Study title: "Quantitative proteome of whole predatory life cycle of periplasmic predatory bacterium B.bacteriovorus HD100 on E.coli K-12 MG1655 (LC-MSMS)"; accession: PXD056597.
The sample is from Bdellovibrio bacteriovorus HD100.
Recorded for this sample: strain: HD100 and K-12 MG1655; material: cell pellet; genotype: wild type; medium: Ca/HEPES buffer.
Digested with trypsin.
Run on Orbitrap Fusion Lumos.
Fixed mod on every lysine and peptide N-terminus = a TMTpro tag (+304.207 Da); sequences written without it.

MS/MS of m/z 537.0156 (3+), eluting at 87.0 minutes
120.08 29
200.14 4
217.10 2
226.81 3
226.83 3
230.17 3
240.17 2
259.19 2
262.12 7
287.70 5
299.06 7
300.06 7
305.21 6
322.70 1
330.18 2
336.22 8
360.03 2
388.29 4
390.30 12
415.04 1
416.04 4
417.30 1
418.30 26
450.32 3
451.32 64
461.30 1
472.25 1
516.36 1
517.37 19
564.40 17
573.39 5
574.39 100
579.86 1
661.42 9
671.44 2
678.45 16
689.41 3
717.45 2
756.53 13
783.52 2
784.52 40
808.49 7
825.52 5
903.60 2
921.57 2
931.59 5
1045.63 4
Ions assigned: 451.32 [y1 +K] | 564.40 [y2 +I] | 678.45 [y3 +N] | 825.52 [y4 +F] | 418.30 [b1 +I] | 517.37 [b2 +V] | 574.39 [b3 +G] | 671.44 [b4 +P] | 784.52 [b5 +L] | 931.59 [b6 +F] | 1045.63 [b7 +N] | 661.42 [y3-NH3] | 808.49 [y4-NH3] | 921.57 [y5-NH3] | 390.30 [a1] | 756.53 [a5] | 903.60 [a6] | 262.12 [internal-FN] | 472.25 [internal-PLFN] | 120.08 [Imm-F] | 305.21 [whole tag]
Candidate: IVGPLFNIK (confidence 0.99)
Modified residues: only the fixed ones
Formula: C65[13C]14H131N13[15N]4O17
Calculated mass: 1608.0260 Da
Precursor error: -0.6 ppm
Matched intensity: 83%
Source protein: HAMP domain-containing protein (Bd2998, Q6MIZ6)
Residues: 97-105
Organism: Bdellovibrio bacteriovorus
Order not fixed by the main ion series: none